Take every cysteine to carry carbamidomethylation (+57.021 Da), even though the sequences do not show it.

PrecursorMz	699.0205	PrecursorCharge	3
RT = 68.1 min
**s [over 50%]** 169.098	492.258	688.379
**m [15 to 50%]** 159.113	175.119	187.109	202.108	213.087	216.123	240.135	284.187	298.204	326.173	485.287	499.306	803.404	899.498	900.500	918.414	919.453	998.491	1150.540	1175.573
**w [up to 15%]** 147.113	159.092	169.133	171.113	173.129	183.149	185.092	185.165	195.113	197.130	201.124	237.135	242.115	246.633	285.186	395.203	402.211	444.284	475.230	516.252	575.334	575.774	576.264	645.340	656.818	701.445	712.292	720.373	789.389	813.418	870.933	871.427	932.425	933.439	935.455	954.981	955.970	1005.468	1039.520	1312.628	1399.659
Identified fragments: 175.119 (y1), 395.203 (y3), 492.258 (y4), 246.633 (y4(2+)), 688.379 (y6), 803.404 (y7), 402.211 (y7(2+)), 1005.468 (y9), 1175.573 (y11), 1312.628 (y12), 656.818 (y12(2+)), 1399.659 (y13), 813.418 (y15(2+)), 870.933 (y16(2+)), 919.453 (y17(2+)), 954.981 (y18(2+)), 998.491 (y19(2+)), 187.109 (b2), 475.230 (y4-17), 169.098 (b2-18), 240.135 (b3-18), 159.113 (a2), 169.133 (int(PV-28)), 171.113 (int(GL)), 173.129 (int(IS-28)), 185.092 (int(PD-28)), 197.130 (int(PV)), 201.124 (int(IS)), 213.087 (int(PD)), 326.173 (int(PDL))
Top hit: VSAPDLISHGLSDDPVPGYR
ID confidence: high, 99%
Molecular formula: C92H143N25O31
Calculated mass: 2094.0382 Da
Explained intensity: 58%
Bond coverage: 14 of 19
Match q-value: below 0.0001
Taxon: Ectocarpus siliculosus

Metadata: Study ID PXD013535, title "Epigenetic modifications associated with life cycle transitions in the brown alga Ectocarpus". The sample analysed here came from Ectocarpus siliculosus. Sample conditions: strain: Ec32; material: histones from isolated nuclei; extract: acid-extracted histones, SDS-PAGE gel band, protease digest. Cleavage enzyme: trypsin. Spectra were recorded on Q Exactive HF-X using HCD fragmentation.